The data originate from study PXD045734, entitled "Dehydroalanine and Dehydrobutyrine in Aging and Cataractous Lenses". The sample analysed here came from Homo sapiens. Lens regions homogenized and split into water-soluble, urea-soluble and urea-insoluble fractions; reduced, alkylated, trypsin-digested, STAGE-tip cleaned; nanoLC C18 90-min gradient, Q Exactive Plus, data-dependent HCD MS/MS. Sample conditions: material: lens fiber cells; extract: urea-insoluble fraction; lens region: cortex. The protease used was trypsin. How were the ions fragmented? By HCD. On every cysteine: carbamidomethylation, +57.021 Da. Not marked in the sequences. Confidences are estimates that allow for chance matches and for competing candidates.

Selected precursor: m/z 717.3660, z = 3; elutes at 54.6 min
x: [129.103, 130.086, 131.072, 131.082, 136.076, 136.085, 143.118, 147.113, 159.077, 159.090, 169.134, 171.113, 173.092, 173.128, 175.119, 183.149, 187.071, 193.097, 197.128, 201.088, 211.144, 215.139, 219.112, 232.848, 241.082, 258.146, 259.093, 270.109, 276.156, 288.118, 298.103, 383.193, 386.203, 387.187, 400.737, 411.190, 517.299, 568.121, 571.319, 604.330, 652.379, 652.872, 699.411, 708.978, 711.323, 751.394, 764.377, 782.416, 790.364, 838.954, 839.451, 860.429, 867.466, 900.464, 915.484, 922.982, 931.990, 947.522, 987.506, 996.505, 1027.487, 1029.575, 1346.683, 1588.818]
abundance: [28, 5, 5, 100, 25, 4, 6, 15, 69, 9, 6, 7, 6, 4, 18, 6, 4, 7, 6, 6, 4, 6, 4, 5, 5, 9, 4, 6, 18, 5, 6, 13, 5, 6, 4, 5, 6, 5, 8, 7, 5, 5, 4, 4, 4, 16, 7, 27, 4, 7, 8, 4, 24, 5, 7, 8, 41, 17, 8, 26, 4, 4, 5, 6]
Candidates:
  SAEQ[Deamidated]GLEMSRLPVFSLQEK [good]
Calculated monoisotopic mass: 2149.0725 Da | Precursor mass error: +1.7 ppm | Matched intensity: 73% | From protein: Lactase-like protein (LCTL, Q6UWM7) | Residues: 311-329 | Protein's organism: Homo sapiens | Stretches of unproven order: S1-A2, E7-M8, S9-L11, P12-V13, L16-Q17
Identified fragments: a2+ 131.08 | b2+ 159.08 | y16++ 931.99 | y1-H2O+ 129.10 | y13++ 782.42 | y17++ 996.51 | y15++ 867.47 | y2+ 276.16 | y8+ 947.52 | y6+ 751.39 | y1+ 147.11 | y2-H2O+ 258.15 | y16-H2O++ 922.98 | y14++ isotope 839.45 | y17-H2O++ 987.51 | GL internal 171.11 | y14++ 838.95 | y5+ 604.33 | AE-CO internal 173.09 | PV internal 197.13 | y3-NH3+ 387.19 | PV-CO internal 169.13 | AE internal 201.09 | y4+ 517.30 | GL-CO internal 143.12 | LP-CO internal 183.15 | b3-H2O+ 270.11 | EQ[Deamidated]-H2O internal 241.08 | y1-NH3+ 130.09 | y3-H2O+ 386.20 | y11++ 652.38 | b3+ 288.12 | EQ[Deamidated] internal 259.09 | Q[Deamidated]G internal 187.07 | LP internal 211.14